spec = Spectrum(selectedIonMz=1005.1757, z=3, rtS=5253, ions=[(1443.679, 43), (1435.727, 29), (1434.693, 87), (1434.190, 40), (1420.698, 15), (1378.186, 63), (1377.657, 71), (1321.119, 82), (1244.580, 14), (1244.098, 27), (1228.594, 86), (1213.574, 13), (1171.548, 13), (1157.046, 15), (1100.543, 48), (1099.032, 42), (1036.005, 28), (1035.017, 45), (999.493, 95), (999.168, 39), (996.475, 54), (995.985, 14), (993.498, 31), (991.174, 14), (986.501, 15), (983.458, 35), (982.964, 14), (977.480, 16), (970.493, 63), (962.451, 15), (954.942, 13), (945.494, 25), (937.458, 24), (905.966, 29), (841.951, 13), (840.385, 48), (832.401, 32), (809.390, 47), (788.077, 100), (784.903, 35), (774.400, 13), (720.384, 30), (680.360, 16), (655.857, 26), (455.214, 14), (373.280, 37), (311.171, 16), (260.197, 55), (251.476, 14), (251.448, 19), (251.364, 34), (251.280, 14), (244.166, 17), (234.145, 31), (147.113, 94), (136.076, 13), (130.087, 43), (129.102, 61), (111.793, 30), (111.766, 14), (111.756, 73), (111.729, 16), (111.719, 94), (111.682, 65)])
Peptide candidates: {"RQLEGRLSQLEEELEEEQNNSELLK": "90%"}
Share of listed intensity explained: 44%; Protein match: Myosin-14 (Myh14, Q6URW6); Residues whose order the peaks leave open: R1-E4, G5-E11, L14-E15, N19-E22
Ions assigned:
129.102 y1-H2O
130.087 y1-NH3
147.113 y1
260.197 y2
373.280 y3
655.857 b11²⁺
720.384 b12²⁺
784.903 b13²⁺
905.966 b15²⁺
945.494 y8
970.493 b16²⁺
999.168 precursor-H2O³⁺
999.493 precursor-NH3³⁺
1035.017 b17²⁺
1099.032 b18²⁺
1244.098 y21²⁺
1321.119 b22²⁺
1377.657 b23²⁺
1420.698 y24-NH3²⁺
1434.190 b24²⁺
1434.693 b24²⁺ isotope

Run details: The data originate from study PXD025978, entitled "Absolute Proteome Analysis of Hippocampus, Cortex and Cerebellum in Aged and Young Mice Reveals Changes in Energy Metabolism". The sample comes from Mus musculus. Proteins were cut into peptides with trypsin. Fragmentation was carried out by HCD, with Q Exactive HF as the instrument.